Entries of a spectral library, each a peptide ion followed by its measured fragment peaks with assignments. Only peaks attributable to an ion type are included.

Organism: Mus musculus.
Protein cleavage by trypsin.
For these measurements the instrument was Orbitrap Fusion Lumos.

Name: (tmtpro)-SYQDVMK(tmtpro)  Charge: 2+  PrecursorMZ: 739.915
136.076 (29) <imm(Y)>,
305.216 (50) <cleaved tag>,
392.249 (53) <b1>,
451.323 (74) <y1>,
582.364 (43) <y2>,
683.369 (24) <b3>,
798.398 (100) <b4>,
897.474 (66) <b5>,
1028.519 (20) <b6>
Confidence: 99%

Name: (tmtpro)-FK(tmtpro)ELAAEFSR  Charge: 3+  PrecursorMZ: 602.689
112.087 (15) <imm(R-NH3)>,
120.081 (100) <imm(F)>,
158.094 (21) <y1-NH3>,
175.120 (66) <y1>,
305.216 (52) <cleaved tag>,
409.222 (33) <y3>,
507.324 (14) <b3++>,
599.377 (18) <b5++>,
634.884 (22) <b6++>,
680.346 (39) <y6>,
690.906 (16) <b7-NH3++>,
699.427 (17) <b7++>,
793.422 (43) <y7>
Confidence: 99%

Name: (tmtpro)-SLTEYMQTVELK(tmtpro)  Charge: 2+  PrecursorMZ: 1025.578
136.076 (35) <imm(Y)>,
305.217 (59) <cleaved tag>,
392.249 (88) <b1>,
451.322 (100) <y1>,
564.409 (26) <y2>,
693.451 (29) <y3>,
898.490 (59) <b5>,
1029.529 (23) <b6>
Confidence: 99%